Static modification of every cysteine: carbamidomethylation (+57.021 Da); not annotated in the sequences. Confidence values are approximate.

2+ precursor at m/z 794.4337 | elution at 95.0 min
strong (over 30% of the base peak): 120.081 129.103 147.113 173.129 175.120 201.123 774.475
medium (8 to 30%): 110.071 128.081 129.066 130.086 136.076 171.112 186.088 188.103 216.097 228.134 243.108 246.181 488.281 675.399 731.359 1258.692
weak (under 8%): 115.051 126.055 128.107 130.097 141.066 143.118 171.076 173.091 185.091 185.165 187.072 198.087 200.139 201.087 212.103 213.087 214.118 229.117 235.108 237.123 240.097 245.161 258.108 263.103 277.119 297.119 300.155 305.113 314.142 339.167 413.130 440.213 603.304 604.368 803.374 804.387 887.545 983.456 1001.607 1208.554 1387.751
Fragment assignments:
* 147.113 = y1+ +K
* 246.181 = y2+ +V
* 604.368 = y6+
* 675.399 = y7+ +A
* 774.475 = y8+ +V
* 887.545 = y9+ +I
* 1001.607 = y10+ +N
* 1258.692 = y13+ +GAE
* 1387.751 = y14+ +E
* 201.123 = b2+ +TV
* 129.103 = y1-H2O+
* 130.086 = y1-NH3+
* 440.213 = b5-H2O+
* 173.129 = a2+
* 240.097 = internal EGA-H2O
* 258.108 = internal EGA
Putative IDs:
#1 TVEGAENIVATTGVVK - 0.99
Protein match: Gamma-synuclein (SNCG, H0Z5R0); Residues: 81-96; Observed mass: 1586.853 Da; Order not fixed by the main ion series: T1-V2, G4-E6, T11-V14

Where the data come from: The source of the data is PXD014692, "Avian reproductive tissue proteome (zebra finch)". The sample was prepared from Taeniopygia guttata. Digest: trypsin. For these measurements the instrument was Q Exactive and fragmentation was done by HCD.